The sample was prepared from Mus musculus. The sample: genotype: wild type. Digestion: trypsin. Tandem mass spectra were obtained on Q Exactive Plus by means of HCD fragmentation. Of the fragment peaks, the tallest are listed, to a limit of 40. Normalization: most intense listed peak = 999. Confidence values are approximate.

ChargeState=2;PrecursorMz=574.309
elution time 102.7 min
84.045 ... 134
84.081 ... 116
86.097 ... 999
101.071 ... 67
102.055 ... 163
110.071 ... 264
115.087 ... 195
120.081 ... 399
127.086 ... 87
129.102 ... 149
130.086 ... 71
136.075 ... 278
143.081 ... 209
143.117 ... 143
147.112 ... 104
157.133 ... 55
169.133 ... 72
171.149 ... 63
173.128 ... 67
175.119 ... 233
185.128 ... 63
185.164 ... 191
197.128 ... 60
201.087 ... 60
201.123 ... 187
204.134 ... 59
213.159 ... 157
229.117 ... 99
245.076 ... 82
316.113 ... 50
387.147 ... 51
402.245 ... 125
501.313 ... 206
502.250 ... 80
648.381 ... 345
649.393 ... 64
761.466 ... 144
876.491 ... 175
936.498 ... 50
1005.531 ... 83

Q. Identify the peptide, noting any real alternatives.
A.
* AAEDLFVNIR (prob. 0.99)

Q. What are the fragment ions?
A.
immonium E-H2O 84.045
immonium L/I 86.097
immonium E 102.055
a2 115.087
immonium F 120.081
b2 143.081
y1 175.119
internal AE 201.087
internal DL-CO 201.123
internal DL 229.117
internal ED 245.076
internal AED 316.113
b4 387.147
y3 402.245
y4 501.313
y5 648.381
y6 761.466
y7 876.491
y8 1005.531

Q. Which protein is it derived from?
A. Nck-associated protein 1 (Nckap1, P28660), residues 306 to 315.

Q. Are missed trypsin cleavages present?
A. None were missed.

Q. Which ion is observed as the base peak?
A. Assignment for m/z 86.097: immonium L/I, i.e. the immonium ion of leucine or isoleucine.

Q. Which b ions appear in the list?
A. b2 and b4.